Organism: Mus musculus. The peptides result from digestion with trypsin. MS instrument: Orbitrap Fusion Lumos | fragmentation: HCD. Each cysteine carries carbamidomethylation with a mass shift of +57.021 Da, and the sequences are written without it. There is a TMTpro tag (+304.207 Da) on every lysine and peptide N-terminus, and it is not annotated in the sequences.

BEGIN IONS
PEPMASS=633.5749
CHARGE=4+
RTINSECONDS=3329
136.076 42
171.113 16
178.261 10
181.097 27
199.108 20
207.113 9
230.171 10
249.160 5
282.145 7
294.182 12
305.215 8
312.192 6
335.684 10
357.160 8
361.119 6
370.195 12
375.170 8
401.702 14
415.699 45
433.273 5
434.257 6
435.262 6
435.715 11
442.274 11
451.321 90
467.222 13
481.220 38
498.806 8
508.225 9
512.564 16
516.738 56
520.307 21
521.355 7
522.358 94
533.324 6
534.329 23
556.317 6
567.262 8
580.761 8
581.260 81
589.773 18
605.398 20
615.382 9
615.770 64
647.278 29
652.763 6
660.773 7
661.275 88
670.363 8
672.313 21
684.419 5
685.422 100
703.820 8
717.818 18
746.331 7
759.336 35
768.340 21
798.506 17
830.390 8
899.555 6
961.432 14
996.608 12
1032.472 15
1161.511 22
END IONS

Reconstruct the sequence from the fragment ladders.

Precursor record: m/z 633.5749 | charge 4+ | neutral mass 2530.270 Da.

Series: y; read from: C-terminus; start: water plus a proton (19.018):
y1 451.321: +432.303 = K(+304.21)
y2 522.358: +71.037 = A
y3 685.422: +163.064 = Y
y4 798.506: +113.084 = L/I
y5 899.555: +101.049 = T
y6 996.608: +97.053 = P
Between the last y ion and the whole peptide (MH+): 1534.67 = a stretch that the mass alone does not identify

b series, read from the N-terminus, starting from a proton (1.007):
b1 442.274: +441.267 = H with the terminal +304.21
b2 556.317: +114.043 = N
b3 670.363: +114.046 = N
b4 830.390: +160.027 = C(+57.02)
b5 961.432: +131.042 = M
b6 1032.472: +71.040 = A
b7 1161.511: +129.039 = E

The complement of y 996.608 lies 374.17 from b 1161.511: a stretch that the mass alone does not identify

So far the sequence reads HNNCMAE[374.17]PTLYAK, with masses in place of the unread parts. I and L are not distinguished.

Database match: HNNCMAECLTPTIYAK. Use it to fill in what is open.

- C[+57.0215]LT: calculated 374.162, observed 374.17
Its calculated mass is 2530.263 Da, and the precursor gives 2530.270.

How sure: confident, 99%
Ion assignments: [(451.321, "y1"), (522.358, "y2"), (685.422, "y3"), (798.506, "y4"), (899.555, "y5"), (996.608, "y6"), (498.806, "y6++"), (442.274, "b1"), (556.317, "b2"), (670.363, "b3"), (335.684, "b3++"), (830.390, "b4"), (415.699, "b4++"), (961.432, "b5"), (481.220, "b5++"), (1032.472, "b6"), (516.738, "b6++"), (1161.511, "b7"), (581.260, "b7++"), (661.275, "b8++"), (717.818, "b9++"), (768.340, "b10++"), (508.225, "b6-NH3++"), (652.763, "b8-NH3++"), (759.336, "b10-H2O++"), (171.113, "internal TP-CO"), (181.097, "internal TP-H2O"), (199.108, "internal TP"), (294.182, "internal LTP-H2O"), (312.192, "internal LTP"), (357.160, "internal CLT-H2O"), (361.119, "internal AEC"), (375.170, "internal CLT"), (136.076, "immonium Y"), (305.215, "tag ion")]